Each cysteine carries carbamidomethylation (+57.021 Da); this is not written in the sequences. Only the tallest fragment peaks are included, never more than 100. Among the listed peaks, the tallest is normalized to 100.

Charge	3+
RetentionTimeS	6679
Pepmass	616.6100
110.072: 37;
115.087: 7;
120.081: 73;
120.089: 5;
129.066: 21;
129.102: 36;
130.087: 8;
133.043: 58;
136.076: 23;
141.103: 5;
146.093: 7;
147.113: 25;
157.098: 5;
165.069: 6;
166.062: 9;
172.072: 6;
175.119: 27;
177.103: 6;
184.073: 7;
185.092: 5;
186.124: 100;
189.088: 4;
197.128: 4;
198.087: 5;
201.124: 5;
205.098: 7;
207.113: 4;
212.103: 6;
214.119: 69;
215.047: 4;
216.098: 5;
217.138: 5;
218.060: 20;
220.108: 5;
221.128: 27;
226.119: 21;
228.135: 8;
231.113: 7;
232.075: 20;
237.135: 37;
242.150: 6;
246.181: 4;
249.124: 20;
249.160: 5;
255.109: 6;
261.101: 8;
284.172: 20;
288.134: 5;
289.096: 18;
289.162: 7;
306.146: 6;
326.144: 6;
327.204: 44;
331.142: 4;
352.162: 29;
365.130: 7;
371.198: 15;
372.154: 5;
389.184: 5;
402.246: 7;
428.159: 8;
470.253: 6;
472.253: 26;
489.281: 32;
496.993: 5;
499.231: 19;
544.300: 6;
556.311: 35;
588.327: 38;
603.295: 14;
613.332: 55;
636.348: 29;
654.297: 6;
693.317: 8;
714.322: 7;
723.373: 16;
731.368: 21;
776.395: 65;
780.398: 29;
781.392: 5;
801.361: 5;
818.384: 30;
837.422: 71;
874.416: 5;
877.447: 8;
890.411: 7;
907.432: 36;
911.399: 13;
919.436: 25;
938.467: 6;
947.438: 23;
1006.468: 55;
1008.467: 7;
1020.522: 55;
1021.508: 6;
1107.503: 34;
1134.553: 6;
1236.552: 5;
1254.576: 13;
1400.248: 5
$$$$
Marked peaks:
m/z 120.081: F immonium
m/z 133.043: C(cam) immonium
m/z 1006.468: y9
m/z 110.072: H immonium
m/z 129.102: y1-H2O
m/z 1107.503: y10
m/z 818.384: y7
m/z 472.253: y4
m/z 147.113: y1
m/z 919.436: y8
m/z 129.066: b2
m/z 284.172: y2
m/z 289.096: b3
m/z 371.198: y3
m/z 603.295: y5
m/z 1254.576: y11
m/z 130.087: y1-NH3
m/z 261.101: a3
m/z 714.322: y6-NH3
m/z 365.130: int. CGF
m/z 306.146: int. GFT
m/z 177.103: y3-H2O++
m/z 326.144: int. TSH
m/z 1236.552: y11-H2O
m/z 801.361: y7-NH3
m/z 288.134: int. GFT-H2O
Sequence: AGCGFTFTSTSQMTSHK (secure)
Chemical formula: C77H118N22O27S2 | Theoretical neutral mass: 1846.7978 Da | Error: +5.6 ppm | Share of listed intensity explained: 31% | Protein: Zinc finger protein castor homolog 1 (CASZ1, Q86V15) | Protein positions: 673-689

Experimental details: The biological source of the sample is Homo sapiens. Sample conditions: strain: HEK293T; material: cells; method: Q Exactive, data-dependent MS/MS. Protease: trypsin. Fragmentation technique: HCD.